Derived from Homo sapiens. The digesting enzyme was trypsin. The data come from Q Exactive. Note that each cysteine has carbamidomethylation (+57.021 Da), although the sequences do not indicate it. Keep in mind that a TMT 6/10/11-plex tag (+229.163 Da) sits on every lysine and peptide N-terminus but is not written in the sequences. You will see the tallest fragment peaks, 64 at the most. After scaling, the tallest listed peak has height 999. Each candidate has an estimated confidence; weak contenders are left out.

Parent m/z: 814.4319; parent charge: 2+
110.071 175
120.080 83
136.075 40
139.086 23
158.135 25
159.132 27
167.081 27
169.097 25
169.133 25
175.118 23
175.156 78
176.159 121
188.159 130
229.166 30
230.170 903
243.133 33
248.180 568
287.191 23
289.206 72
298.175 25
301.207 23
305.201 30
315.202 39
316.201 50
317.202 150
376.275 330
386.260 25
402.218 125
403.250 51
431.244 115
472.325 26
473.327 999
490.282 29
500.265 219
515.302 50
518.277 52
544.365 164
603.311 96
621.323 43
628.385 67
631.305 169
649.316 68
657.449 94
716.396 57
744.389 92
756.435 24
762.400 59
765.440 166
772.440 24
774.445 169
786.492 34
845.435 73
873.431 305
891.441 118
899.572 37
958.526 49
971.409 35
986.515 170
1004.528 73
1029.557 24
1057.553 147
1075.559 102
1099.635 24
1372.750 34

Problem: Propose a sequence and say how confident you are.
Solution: SNS[Phospho]MLELAPK, probability 0.99

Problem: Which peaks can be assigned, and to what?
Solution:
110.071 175 unassigned
120.080 83 unassigned
136.075 40 unassigned
139.086 23 unassigned
158.135 25 unassigned
159.132 27 unassigned
167.081 27 unassigned
169.097 25 AP internal
169.133 25 unassigned
175.118 23 unassigned
175.156 78 unassigned
176.159 121 unassigned
188.159 130 unassigned
229.166 30 unassigned
230.170 903 whole tag
243.133 33 LE internal
248.180 568 unassigned
287.191 23 unassigned
289.206 72 a1+
298.175 25 unassigned
301.207 23 unassigned
305.201 30 unassigned
315.202 39 unassigned
316.201 50 unassigned
317.202 150 b1+
376.275 330 y1+
386.260 25 unassigned
402.218 125 unassigned
403.250 51 a2+
431.244 115 b2+
472.325 26 unassigned
473.327 999 y2+
490.282 29 unassigned
500.265 219 b3-H3PO4+
515.302 50 unassigned
518.277 52 unassigned
544.365 164 y3+
603.311 96 unassigned
621.323 43 unassigned
628.385 67 unassigned
631.305 169 b4-H3PO4+
649.316 68 unassigned
657.449 94 y4+
716.396 57 unassigned
744.389 92 b5-H3PO4+
756.435 24 unassigned
762.400 59 unassigned
765.440 166 parent-H3PO4++
772.440 24 unassigned
774.445 169 unassigned
786.492 34 y5+
845.435 73 unassigned
873.431 305 b6-H3PO4+
891.441 118 unassigned
899.572 37 y6+
958.526 49 unassigned
971.409 35 b6+
986.515 170 b7-H3PO4+
1004.528 73 unassigned
1029.557 24 unassigned
1057.553 147 b8-H3PO4+
1075.559 102 unassigned
1099.635 24 y8-H3PO4+
1372.750 34 unassigned

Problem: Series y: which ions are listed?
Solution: y1, y2, y3, y4, y5 and y6.

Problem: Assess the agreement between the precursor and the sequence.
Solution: Theory gives m/z 814.4302; the error is then +2.1 ppm.

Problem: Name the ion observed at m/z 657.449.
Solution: m/z 657.449, ion y4+, the last 4 residues (LAPK), charge 1+.